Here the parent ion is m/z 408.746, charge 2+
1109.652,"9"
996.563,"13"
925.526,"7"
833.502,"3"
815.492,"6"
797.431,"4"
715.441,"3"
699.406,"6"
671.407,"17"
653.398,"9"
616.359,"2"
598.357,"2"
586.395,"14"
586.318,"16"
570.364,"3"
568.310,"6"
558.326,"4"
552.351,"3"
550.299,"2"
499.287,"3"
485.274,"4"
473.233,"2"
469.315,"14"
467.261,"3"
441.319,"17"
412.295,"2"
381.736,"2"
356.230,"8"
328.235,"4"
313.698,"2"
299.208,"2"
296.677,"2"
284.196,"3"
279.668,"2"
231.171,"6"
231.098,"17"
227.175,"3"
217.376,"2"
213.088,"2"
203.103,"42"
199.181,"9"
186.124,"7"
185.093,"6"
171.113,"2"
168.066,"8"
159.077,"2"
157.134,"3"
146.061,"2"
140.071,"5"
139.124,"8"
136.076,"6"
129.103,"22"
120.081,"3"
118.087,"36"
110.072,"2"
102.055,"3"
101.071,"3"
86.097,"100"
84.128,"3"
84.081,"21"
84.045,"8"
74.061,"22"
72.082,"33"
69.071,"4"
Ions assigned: y1 = 118.09, y2 = 231.17, y6 = 586.40, y7 = 715.44, b2 = 231.10, b5 = 473.23, b6 = 586.32, b7 = 699.41, b2-H2O = 213.09, b6-H2O = 568.31, a1 = 74.06, a2 = 203.10, a6 = 558.33, a7 = 671.41, internal GL = 171.11, internal GK = 186.12, internal LI-CO = 199.18, internal LI = 227.18, internal GLI = 284.20, internal KGL = 299.21, internal GKGL = 356.23, internal KGLI = 412.30, imm. V = 72.08, imm. E-H2O = 84.05, imm. K-NH3 = 84.08, imm. L/I = 86.10, imm. E = 102.06
Candidate peptides:
1. TEGKGLIV (moderate)
2. TEQKVLV (very weak)
3. TEKNILV (very weak)
Neutral mass: 815.477 Da

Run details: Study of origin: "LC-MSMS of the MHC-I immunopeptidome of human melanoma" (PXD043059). Biological source: Homo sapiens. Recorded for this sample: extract: MHC class I immunoprecipitated peptides. Digestion protocol: none (no protease). What were the spectra measured on? orbitrap.